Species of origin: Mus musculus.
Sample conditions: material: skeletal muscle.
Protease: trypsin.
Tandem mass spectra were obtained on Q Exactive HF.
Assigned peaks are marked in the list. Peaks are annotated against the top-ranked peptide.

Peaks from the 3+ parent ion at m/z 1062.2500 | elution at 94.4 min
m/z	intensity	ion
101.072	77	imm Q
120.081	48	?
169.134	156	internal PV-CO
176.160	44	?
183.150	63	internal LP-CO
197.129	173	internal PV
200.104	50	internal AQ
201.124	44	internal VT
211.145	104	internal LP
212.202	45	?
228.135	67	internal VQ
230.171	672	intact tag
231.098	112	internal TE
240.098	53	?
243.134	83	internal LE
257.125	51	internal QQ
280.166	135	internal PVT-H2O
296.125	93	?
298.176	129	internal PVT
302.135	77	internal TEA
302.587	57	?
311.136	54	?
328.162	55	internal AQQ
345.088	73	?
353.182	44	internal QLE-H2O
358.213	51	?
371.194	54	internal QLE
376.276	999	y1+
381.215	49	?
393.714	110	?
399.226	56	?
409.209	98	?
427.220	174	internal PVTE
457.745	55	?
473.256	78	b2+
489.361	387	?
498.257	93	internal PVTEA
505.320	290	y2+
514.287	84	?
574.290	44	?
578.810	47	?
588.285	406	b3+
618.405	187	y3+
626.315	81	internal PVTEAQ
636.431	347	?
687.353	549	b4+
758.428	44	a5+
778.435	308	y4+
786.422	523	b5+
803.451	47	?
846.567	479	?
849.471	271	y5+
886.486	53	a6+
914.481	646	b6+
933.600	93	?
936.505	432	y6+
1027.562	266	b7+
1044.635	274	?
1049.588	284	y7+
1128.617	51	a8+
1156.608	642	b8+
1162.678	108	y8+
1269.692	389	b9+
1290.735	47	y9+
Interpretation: [+229.1629]-QDDVVQLELPVTEAQQLLSAC[+57.0215]IEK[+229.1629]
Confidence: firm, 99%
Alternative assignments: none close
Protein match: Dual E2 ubiquitin-conjugating enzyme/E3 ubiquitin-protein ligase BIRC6 (Birc6, O88738) | Protein's organism: Mus musculus | Measured neutral mass: 3183.728 Da | Order not fixed by the main ion series: Q1-D2, P10-Q15